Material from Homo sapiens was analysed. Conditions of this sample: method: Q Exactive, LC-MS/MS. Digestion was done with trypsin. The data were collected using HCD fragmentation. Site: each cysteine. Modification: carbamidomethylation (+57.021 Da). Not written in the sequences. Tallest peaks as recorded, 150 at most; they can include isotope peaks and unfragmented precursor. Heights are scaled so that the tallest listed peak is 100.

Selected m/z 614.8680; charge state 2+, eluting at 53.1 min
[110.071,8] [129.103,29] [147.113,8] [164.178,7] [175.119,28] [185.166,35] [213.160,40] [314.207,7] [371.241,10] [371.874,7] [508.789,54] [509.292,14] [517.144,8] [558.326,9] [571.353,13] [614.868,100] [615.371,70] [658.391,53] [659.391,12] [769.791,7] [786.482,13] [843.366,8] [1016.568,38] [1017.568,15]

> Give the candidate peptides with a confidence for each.
1. IVTEKSTVPVR [99%]

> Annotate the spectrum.
y1 (175.12) | a2 (185.17) | b2 (213.16) | b3 (314.21) | y3 (371.24) | y9 2+ (508.79) | y9 2+ M+1 (509.29) | y10 2+ (558.33) | b5 (571.35) | parent 2+ (614.87) | parent 2+ M+1 (615.37) | y6 (658.39) | y6 M+1 (659.39) | y7 (786.48) | y9 (1016.57) | y9 M+1 (1017.57)

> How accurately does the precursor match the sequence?
The m/z calculates to 614.8666, so the error is +2.2 ppm.